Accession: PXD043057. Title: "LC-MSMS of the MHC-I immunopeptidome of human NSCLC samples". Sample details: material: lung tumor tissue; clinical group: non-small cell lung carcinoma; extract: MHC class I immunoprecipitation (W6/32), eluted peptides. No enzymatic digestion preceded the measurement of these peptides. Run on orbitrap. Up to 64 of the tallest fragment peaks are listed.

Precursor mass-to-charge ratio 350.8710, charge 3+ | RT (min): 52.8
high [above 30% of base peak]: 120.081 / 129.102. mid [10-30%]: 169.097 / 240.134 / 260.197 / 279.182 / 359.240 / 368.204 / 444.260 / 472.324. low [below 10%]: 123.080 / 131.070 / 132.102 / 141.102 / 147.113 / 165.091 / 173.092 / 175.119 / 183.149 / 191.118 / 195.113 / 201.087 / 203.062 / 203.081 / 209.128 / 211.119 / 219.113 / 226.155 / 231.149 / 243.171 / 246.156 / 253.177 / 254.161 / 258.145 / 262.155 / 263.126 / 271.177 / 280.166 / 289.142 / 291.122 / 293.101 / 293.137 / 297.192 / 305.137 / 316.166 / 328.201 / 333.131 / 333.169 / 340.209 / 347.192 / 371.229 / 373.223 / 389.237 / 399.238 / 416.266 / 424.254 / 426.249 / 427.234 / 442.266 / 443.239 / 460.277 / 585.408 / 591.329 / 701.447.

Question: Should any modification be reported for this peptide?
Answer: The answer is no.

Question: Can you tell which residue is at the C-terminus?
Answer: Leucine or isoleucine, i.e. L/I.

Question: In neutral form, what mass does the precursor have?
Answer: By the relation M = (m/z − 1.00728) × 3, M is 1049.591 Da.

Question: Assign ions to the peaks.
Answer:
- 132.10: y1 +L
- 260.20: y2 +K
- 389.24: y3 +E
- 460.28: y4 +A
- 226.16: b2 +KP
- 297.19: b3 +A
- 444.26: b4 +F
- 591.33: b5 +F
- 243.17: y2-NH3
- 371.23: y3-H2O
- 442.27: y4-H2O
- 209.13: b2-NH3
- 279.18: b3-H2O
- 280.17: b3-NH3
- 426.25: b4-H2O
- 427.23: b4-NH3
- 416.27: a4
- 141.10: int PA-CO
- 169.10: int PA
- 173.09: int AE-CO
- 191.12: int AF-CO
- 201.09: int AE
- 219.11: int AF
- 240.13: int EK-H2O
- 258.15: int EK
- 316.17: int PAF
- 120.08: immonium F

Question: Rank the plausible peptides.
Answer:
1) KPAFFAEKL - 99%

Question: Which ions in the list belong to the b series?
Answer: b2, b3, b4 and b5.